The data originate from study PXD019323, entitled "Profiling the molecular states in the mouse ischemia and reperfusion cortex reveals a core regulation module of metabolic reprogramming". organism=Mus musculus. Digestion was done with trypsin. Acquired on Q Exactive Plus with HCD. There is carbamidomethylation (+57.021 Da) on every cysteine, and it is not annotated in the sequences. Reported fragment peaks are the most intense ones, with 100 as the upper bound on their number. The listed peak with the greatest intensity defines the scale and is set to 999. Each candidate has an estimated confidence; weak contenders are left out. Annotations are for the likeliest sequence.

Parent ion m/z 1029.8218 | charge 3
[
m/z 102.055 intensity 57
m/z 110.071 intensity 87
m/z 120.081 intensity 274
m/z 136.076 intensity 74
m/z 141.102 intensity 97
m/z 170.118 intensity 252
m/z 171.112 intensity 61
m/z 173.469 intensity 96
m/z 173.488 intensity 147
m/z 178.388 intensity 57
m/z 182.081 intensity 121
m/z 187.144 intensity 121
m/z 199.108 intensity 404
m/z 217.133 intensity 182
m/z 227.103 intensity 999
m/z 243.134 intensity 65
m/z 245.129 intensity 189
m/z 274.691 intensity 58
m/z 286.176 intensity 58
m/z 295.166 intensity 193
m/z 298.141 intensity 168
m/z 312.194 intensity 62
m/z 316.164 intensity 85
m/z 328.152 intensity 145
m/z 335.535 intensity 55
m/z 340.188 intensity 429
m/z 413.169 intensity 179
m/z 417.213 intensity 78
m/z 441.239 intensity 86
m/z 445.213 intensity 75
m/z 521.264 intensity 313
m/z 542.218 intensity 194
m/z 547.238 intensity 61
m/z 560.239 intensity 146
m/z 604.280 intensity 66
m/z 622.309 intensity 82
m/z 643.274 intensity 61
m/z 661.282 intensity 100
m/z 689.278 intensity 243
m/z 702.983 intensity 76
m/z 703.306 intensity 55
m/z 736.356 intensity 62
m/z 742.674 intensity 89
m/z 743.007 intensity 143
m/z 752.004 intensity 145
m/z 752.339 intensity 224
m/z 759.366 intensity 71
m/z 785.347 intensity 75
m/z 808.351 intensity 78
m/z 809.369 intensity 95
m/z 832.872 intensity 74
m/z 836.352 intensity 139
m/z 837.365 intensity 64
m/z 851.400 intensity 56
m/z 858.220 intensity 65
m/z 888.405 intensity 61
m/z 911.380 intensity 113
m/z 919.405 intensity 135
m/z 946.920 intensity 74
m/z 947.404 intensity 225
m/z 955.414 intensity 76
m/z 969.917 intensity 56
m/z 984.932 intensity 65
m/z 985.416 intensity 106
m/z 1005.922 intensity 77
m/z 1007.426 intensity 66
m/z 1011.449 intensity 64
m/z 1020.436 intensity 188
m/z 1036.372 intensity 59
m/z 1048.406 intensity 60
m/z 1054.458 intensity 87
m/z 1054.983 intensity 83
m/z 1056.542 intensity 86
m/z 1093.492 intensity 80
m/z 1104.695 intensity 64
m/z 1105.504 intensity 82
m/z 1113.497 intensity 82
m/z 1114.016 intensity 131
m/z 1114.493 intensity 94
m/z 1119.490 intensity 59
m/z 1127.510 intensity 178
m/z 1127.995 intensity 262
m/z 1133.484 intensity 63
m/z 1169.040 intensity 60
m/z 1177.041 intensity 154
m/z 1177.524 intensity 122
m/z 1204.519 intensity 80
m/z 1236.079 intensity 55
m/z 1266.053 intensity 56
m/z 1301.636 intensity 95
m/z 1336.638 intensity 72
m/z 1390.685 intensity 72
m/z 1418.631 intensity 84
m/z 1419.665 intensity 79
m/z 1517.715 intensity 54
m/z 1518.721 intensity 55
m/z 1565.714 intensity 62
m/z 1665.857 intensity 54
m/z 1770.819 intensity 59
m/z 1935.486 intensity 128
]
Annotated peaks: 182.081 y(1) +Y; 295.166 y(2) +L; 521.264 y(4) +PE; 622.309 y(5) +T; 245.129 b(2) +FP; 316.164 b(3) +A; 445.213 b(4) +E; 560.239 b(5) +D; 689.278 b(6) +E; 836.352 b(7) +F; 1048.406 b(9) +PD; 919.405 b(16)++; 984.932 b(17)++ +M; 1020.436 b(18)++ +A; 1127.510 b(19)++ +K(+86.04); 1177.041 b(20)++ +V; 542.218 b(5)-H2O; 785.347 b(14)-NH3++; 1011.449 b(18)-H2O++; 217.133 a(2); 417.213 a(4); 661.282 a(6); 808.351 a(7); 298.141 internal PAE; 312.194 internal LTP; 328.152 internal TPE; 340.188 internal PEL; 413.169 internal PAED; 441.239 internal LTPE; 102.055 imm. E; 110.071 imm. H; 120.081 imm. F; 136.076 imm. Y
Likeliest peptide: FPAEDEFPDLSSHNNHMAK(+86.04)VLTPELY (prob. 90%)
PTMs: hydroxyisobutyrylation on K19
Elemental formula: C139H203N33O45S
Precursor mass error: +3.4 ppm
Bond coverage: 16 of 25
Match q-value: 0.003
Specificity: one end was not made by the enzyme
Residues the ladder does not order: F1-P2, P8-D9, L10-H16, P23-E24